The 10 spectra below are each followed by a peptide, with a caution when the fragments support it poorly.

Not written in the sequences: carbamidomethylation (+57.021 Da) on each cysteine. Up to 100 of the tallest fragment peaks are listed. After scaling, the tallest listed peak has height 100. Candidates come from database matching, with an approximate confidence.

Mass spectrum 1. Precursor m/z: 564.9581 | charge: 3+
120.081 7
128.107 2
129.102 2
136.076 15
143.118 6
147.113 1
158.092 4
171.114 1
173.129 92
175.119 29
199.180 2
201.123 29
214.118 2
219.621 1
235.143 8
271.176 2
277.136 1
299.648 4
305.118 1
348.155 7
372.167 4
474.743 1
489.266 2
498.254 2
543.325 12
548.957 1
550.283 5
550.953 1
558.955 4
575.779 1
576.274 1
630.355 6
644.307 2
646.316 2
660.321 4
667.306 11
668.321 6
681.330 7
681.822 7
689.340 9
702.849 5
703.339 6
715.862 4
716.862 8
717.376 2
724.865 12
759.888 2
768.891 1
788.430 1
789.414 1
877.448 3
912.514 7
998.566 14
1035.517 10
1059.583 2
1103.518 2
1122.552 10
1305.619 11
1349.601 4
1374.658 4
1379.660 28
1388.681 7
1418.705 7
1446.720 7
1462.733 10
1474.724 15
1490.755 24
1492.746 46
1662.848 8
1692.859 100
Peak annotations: none
Plausible peptides: unidentified

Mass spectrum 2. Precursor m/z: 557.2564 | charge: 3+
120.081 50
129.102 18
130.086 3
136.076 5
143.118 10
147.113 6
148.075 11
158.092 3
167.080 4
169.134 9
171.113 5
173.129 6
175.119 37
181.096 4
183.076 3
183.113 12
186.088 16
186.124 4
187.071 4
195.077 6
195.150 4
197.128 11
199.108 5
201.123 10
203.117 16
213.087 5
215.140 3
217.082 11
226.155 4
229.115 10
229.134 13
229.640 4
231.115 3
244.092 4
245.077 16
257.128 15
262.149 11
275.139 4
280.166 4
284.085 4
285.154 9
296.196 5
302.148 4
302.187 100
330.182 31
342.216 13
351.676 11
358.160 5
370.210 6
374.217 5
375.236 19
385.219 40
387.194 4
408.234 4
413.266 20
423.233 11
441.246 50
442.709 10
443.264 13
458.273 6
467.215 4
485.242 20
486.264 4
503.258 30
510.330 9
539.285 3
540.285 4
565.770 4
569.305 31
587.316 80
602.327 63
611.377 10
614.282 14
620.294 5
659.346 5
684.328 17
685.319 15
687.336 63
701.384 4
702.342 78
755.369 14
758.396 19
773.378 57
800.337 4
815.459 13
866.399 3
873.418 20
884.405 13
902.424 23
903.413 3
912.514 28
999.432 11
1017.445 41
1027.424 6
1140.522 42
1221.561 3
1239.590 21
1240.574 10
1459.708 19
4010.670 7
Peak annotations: none
Plausible peptides: none found

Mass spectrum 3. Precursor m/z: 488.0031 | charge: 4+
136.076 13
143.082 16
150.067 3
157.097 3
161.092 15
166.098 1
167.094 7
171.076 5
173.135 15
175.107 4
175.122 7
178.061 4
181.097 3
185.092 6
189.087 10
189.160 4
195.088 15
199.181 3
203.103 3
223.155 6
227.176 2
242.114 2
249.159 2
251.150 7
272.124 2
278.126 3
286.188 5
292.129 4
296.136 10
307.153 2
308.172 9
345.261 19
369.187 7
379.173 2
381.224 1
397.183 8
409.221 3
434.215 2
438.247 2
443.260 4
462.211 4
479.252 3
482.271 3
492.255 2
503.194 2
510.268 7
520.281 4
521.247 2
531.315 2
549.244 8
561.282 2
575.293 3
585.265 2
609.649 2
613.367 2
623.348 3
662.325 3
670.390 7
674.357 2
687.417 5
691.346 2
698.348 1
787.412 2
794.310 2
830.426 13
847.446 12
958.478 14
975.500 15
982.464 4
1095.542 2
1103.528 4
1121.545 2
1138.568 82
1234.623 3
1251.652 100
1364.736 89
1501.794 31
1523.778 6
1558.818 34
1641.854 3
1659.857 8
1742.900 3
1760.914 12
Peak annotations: none
Plausible peptides: unidentified

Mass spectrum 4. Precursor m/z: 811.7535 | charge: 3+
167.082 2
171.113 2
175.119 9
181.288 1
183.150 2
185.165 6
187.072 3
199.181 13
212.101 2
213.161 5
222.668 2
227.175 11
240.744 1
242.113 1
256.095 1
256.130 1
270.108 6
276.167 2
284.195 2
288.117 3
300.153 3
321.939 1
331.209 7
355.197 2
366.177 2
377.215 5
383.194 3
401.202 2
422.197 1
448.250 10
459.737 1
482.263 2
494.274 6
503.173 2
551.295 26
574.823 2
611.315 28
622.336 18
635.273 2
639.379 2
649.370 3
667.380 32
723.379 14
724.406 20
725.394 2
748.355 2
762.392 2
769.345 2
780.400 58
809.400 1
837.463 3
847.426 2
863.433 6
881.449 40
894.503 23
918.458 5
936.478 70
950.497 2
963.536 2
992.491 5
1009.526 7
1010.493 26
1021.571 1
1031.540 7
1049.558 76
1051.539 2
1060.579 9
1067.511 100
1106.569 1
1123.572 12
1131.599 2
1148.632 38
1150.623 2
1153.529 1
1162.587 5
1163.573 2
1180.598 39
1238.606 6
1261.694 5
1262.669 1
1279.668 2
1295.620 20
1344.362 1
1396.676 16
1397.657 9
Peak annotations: none
Plausible peptides: no confident match

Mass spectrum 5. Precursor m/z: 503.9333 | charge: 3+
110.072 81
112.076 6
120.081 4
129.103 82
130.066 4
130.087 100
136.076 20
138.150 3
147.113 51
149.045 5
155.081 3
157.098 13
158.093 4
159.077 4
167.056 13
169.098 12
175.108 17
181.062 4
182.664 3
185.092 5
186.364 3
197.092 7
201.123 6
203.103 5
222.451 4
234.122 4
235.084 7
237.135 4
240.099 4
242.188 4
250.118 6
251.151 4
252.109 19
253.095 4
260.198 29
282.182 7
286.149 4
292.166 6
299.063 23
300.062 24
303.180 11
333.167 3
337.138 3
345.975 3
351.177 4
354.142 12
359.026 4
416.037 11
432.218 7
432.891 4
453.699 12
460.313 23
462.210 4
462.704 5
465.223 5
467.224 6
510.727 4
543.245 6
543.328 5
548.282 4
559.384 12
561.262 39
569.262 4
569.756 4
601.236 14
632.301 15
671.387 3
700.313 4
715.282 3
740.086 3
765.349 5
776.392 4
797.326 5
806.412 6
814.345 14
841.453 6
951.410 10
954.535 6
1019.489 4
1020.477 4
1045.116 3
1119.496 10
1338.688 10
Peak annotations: none
Plausible peptides: no reliable match

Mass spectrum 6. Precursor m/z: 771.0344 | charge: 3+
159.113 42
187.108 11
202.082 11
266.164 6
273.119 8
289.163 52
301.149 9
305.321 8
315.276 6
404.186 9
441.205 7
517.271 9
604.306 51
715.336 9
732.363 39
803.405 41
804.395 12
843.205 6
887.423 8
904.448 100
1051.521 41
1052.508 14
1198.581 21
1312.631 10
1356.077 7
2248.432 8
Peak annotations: none
Plausible peptides: unassigned

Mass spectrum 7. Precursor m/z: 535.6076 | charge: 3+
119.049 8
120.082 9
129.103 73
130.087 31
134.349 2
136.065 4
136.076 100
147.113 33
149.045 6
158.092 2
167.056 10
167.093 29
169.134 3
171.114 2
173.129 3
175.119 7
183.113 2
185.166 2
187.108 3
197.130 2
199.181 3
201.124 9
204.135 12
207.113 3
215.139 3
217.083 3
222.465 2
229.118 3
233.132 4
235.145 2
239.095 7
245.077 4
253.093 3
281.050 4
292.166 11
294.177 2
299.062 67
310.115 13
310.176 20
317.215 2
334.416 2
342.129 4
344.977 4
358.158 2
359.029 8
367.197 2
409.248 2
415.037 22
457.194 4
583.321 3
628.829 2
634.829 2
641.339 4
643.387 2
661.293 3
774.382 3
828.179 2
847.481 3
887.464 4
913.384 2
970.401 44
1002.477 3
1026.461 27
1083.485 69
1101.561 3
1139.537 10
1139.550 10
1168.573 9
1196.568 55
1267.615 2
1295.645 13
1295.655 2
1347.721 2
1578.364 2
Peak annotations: none
Plausible peptides: unassigned

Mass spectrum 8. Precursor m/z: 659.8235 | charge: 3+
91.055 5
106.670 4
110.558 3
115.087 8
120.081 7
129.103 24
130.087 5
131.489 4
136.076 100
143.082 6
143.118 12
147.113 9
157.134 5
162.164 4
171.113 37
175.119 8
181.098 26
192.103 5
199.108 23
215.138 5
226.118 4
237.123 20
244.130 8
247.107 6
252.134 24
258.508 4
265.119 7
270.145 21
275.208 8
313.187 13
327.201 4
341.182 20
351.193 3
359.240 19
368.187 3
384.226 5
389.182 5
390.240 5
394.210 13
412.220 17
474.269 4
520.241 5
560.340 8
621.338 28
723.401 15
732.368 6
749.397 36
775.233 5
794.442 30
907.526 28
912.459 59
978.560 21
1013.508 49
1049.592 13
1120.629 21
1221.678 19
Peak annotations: none
Plausible peptides: none found

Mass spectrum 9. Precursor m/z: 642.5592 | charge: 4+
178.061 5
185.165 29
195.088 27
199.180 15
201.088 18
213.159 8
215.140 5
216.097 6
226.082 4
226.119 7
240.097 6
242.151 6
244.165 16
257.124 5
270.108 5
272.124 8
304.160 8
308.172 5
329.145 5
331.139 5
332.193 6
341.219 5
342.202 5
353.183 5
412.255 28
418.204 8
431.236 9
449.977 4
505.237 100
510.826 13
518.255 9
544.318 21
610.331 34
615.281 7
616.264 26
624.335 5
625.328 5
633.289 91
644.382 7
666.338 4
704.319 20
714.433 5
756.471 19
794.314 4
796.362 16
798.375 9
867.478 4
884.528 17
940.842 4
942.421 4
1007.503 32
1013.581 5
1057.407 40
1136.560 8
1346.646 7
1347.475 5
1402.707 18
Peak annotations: none
Plausible peptides: unidentified

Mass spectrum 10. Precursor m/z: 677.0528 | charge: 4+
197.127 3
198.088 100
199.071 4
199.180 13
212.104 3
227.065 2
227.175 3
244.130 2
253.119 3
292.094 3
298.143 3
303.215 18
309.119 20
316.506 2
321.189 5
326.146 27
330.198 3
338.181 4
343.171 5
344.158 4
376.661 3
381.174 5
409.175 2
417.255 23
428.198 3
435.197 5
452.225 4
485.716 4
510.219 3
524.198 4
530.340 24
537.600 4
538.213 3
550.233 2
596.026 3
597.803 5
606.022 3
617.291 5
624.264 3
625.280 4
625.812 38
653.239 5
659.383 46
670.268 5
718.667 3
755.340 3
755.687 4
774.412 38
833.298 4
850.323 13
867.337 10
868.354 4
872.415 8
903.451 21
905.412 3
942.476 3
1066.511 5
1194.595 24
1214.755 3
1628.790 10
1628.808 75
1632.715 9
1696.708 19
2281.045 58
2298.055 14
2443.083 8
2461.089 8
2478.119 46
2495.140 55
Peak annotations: none
Plausible peptides: no peptide assigned

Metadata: Sample origin: Verticillium dahliae JR2. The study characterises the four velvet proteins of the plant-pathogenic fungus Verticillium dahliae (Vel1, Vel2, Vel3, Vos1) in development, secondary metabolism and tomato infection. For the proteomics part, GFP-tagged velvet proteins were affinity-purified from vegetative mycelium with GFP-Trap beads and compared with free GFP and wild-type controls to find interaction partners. Mycelium grown 72 h in potato dextrose medium; lysate GFP-Trap pull-down, glycine elution, chloroform-methanol precipitation, RapiGest, trypsin digestion, StageTip cleanup; nanoLC on PepMap C18 50 cm column, Q Exactive HF, HCD, label-free quantification. For digestion, trypsin was used. The instrument used was Q Exactive HF. Fragments with a clear isotope pattern were recalculated as singly charged ions.